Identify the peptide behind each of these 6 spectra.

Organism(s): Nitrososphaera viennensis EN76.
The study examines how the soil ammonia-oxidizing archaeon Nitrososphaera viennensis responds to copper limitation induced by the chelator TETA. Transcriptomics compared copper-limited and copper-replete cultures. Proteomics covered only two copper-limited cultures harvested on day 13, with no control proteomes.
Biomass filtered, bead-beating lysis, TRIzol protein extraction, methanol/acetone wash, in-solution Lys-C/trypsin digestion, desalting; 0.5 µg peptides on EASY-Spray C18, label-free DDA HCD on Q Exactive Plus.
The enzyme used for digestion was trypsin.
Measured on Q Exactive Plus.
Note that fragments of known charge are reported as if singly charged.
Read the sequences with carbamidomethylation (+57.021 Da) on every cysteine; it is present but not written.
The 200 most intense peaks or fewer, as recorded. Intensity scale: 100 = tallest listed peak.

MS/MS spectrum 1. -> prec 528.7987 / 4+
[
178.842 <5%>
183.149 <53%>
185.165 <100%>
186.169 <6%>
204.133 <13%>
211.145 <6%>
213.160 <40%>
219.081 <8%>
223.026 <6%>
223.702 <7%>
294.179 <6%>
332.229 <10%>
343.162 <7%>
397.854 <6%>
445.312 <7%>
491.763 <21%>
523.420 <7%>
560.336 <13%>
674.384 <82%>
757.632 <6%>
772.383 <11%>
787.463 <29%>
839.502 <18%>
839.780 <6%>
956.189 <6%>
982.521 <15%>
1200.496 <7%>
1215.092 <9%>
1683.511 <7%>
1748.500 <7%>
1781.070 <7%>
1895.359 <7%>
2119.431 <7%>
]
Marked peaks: y2 = 204.133, y3 = 332.229, y4 = 445.312, y5 = 560.336, y6 = 674.384, y7 = 787.463, b2 = 213.160, a2 = 185.165, int LP-CO = 183.149, int LP = 211.145, int IND = 343.162, a2 isotope = 186.169
Plausible peptides:
1. VLPITKQDALDMINDLKGK [fairly high]
Explained intensity: 67%

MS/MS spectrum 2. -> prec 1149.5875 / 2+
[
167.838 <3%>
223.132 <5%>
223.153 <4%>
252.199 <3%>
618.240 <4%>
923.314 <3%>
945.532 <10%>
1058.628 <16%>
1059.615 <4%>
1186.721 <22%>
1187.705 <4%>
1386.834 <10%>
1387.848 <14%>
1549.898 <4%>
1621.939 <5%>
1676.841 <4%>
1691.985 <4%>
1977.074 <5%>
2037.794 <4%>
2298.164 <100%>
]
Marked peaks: y9 = 945.532, y10 = 1058.628, y11 = 1186.721, y13 = 1386.834, y14 = 1549.898, y16 = 1691.985, precursor = 2298.164, y13 isotope = 1387.848
Plausible peptides:
1. MSSDDAAAYTVKLSESVLAAIR [fairly high]
Explained intensity: 79%

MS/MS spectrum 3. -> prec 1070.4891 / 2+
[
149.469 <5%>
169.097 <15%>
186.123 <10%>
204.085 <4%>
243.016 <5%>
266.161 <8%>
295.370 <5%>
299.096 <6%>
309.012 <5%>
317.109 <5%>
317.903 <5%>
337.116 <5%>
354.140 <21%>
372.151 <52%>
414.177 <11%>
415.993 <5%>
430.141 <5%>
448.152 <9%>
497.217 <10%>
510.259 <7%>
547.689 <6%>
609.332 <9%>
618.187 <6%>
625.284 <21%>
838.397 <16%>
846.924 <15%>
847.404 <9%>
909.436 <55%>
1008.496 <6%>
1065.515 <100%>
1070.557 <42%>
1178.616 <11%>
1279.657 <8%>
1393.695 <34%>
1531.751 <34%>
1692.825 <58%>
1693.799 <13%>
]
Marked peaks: y4 = 510.259, y5 = 625.284, y7 = 838.397, y8 = 909.436, y9 = 1008.496, y10 = 1065.515, y11 = 1178.616, y12 = 1279.657, y13 = 1393.695, y16 = 1692.825, y16++ = 846.924, b4 = 317.109, b5 = 448.152, b4-H2O = 299.096, b5-H2O = 430.141, int PA = 169.097
Plausible peptides:
1. GDSGMPAMNTIGVANVDEFSK [high]
Explained intensity: 58%

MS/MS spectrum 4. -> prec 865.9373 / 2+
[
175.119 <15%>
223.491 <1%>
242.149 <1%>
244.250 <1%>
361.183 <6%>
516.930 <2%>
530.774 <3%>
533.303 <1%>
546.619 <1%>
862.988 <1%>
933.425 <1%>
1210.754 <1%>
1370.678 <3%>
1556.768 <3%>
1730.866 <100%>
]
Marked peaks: y1 = 175.119, y3 = 361.183, y9++ = 530.774, b3 = 242.149, b13 = 1370.678, b15 = 1556.768, precursor = 1730.866
Plausible peptides:
1. AGIISNDVISREDADR [fairly high]
Explained intensity: 93%

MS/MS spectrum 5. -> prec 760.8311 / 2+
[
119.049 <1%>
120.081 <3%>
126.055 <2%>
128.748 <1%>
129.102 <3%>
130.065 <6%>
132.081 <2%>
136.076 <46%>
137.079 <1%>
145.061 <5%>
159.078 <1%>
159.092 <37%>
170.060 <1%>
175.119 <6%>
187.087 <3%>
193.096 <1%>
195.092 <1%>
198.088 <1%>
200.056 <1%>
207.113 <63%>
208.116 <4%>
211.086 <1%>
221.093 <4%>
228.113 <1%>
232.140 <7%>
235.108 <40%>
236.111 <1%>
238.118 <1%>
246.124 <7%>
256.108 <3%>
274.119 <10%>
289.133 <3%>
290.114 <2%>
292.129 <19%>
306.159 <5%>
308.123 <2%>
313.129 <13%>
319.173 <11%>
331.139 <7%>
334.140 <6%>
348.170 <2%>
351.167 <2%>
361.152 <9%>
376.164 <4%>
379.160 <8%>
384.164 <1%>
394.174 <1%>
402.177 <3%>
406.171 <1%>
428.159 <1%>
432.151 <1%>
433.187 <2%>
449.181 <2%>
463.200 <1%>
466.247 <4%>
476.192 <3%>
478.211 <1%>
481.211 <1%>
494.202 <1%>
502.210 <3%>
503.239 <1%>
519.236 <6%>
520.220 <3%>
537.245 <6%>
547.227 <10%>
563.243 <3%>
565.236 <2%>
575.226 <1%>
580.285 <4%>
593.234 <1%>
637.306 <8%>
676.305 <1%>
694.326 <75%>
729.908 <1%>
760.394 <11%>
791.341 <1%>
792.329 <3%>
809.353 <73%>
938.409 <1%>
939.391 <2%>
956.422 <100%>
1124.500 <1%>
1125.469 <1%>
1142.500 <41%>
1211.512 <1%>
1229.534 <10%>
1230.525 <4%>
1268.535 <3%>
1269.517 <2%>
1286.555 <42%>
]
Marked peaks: y1 = 175.119, y2 = 232.140, y3 = 319.173, y5 = 580.285, y6 = 637.306, y7 = 694.326, y8 = 809.353, y9 = 956.422, y10 = 1142.500, y11 = 1229.534, y12 = 1286.555, b2 = 235.108, b3 = 292.129, b4 = 379.160, b5 = 565.236, y8-H2O = 791.341, y8-NH3 = 792.329, y9-H2O = 938.409, y9-NH3 = 939.391, y10-H2O = 1124.500, y10-NH3 = 1125.469, y10-NH3++ = 563.243, y11-H2O = 1211.512, y12-H2O = 1268.535, y12-NH3 = 1269.517, b3-H2O = 274.119, b4-H2O = 361.152, b5-H2O = 547.227, a2 = 207.113, a4 = 351.167, a5 = 537.245, int GS = 145.061, int YG-CO = 193.096, int YG = 221.093, int YGS-H2O = 290.114, int YGS = 308.123, int GSW-H2O = 313.129, int GSW = 331.139, int GGNF = 376.164, int GNFS = 406.171, int WFD = 449.181, int GSWF = 478.211, int YGSW = 494.202, imm F = 120.081, imm Y = 136.076, imm W = 159.092, imm Y isotope = 137.079, a2 isotope = 208.116, b2 isotope = 236.111
Plausible peptides:
1. AYGSWFDGGNFSGR [high]
Explained intensity: 88%

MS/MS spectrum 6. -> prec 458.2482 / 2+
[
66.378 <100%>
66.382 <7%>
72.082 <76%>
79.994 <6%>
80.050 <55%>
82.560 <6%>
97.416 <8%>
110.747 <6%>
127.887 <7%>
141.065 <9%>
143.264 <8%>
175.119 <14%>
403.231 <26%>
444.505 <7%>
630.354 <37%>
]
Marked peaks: y1 = 175.119, y3 = 403.231, y5 = 630.354, imm V = 72.082
Plausible peptides:
1. ADVNIVER [fairly high]
Explained intensity: 41%